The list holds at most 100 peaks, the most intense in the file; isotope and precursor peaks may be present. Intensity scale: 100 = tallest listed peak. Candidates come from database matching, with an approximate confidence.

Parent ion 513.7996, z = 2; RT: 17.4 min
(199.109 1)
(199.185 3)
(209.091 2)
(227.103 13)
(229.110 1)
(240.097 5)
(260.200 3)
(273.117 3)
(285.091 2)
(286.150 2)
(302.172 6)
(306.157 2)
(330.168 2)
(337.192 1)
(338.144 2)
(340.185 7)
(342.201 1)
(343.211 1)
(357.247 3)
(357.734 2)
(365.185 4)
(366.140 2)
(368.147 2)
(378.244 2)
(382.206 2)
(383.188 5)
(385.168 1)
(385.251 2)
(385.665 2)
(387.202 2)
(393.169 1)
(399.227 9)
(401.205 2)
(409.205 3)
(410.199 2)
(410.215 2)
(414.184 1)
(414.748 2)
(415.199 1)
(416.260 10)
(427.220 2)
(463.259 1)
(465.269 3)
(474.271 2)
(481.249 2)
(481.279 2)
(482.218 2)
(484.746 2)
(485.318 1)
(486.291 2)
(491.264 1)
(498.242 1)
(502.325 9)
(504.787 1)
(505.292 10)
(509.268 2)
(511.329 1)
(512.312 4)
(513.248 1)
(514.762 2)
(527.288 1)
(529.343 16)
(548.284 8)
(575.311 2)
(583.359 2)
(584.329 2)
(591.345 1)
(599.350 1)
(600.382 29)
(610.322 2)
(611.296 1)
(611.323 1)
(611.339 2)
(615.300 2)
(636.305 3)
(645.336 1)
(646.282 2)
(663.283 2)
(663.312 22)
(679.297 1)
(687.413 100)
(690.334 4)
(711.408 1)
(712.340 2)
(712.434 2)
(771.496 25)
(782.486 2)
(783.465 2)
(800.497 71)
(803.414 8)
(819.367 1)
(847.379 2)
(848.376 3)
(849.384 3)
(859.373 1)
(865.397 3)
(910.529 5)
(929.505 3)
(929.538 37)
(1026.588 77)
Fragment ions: y3 +LQR (416.260), y4 +L (529.343), y5 +A (600.382), y6 +S (687.413), y7 +I (800.497), y8 +E (929.538), y8^2+ (465.269), b2 +PE (227.103), b3 +I (340.185), b4 +S (427.220), b6 +AL (611.339), y2-NH3 (286.150), y3-NH3 (399.227), y5-NH3 (583.359), y7-H2O (782.486), y7-NH3 (783.465), b2-H2O (209.091), b4-H2O (409.205), a2 (199.109), precursor-H2O^2+ (504.787), precursor-NH3^2+ (505.292), precursor (1026.588), int. EIS (330.168), int. EISA (401.205)
ID: PEISALLQR
Assignment confidence: almost certain
Modified residues: none
Theoretical neutral mass: 1025.5869 Da
Error: -2.2 ppm
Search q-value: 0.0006
From protein: Glycoside hydrolase family 31 (Amuc_1008, B2UQU9)
Taxon: Akkermansia muciniphila
Precursor neutral mass: 1025.585 Da
Order not shown by the fragments: L7-R9

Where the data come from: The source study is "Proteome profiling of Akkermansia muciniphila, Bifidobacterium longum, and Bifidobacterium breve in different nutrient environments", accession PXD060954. Sample species: Akkermansia muciniphila ATCC BAA-835. Recorded for this sample: strain: ATCC BAA-835; treatment: monoculture; medium: BHI base medium; material: cell pellet; time: 24 h. The digesting enzyme was trypsin. Spectra were acquired on timsTOF Pro.